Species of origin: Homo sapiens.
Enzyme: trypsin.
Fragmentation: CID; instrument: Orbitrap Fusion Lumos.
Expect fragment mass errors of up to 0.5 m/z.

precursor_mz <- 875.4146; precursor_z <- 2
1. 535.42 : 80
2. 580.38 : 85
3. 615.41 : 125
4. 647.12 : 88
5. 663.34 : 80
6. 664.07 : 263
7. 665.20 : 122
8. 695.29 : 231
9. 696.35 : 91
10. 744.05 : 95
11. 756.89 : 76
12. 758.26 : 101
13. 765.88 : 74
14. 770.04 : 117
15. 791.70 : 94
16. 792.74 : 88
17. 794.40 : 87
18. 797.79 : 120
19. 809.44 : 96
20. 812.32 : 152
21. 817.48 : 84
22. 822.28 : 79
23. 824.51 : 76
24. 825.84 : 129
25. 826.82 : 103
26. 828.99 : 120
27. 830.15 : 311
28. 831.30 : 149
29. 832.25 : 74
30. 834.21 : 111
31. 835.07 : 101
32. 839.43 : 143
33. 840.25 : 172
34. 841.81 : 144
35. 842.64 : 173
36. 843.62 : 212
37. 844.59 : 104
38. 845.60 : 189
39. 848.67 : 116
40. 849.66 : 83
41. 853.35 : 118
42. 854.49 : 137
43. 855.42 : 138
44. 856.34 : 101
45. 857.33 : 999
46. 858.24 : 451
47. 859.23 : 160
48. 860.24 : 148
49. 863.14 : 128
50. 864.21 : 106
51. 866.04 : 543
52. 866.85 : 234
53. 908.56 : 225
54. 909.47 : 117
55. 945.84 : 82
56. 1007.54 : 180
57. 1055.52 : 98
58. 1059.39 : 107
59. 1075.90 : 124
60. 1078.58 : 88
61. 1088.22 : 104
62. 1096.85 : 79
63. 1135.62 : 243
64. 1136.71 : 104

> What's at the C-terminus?
Arginine, R.

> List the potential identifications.
(+42.01)-LC(+57.02)EGIGAVNVC(+57.02)VSSSR
ID confidence: 0.85
Also possible: none

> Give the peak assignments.
535.42: y_5
695.29: y_6
794.40: y_7
908.56: y_8
1007.54: y_9
1078.58: y_10
1135.62: y_11
615.41: b_5
1055.52: b_10
824.51: b_8-H2O
866.04: prec-H2O^2
696.35: y_6+i
909.47: y_8+i
1136.71: y_11+i

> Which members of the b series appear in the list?
b5 and b10.

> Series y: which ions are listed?
y5, y6, y7, y8, y9, y10 and y11.

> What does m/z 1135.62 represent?
m/z 1135.62 is assigned as y_11, that is, the last 11 residues (GAVNVCVSSSR), charge 1+.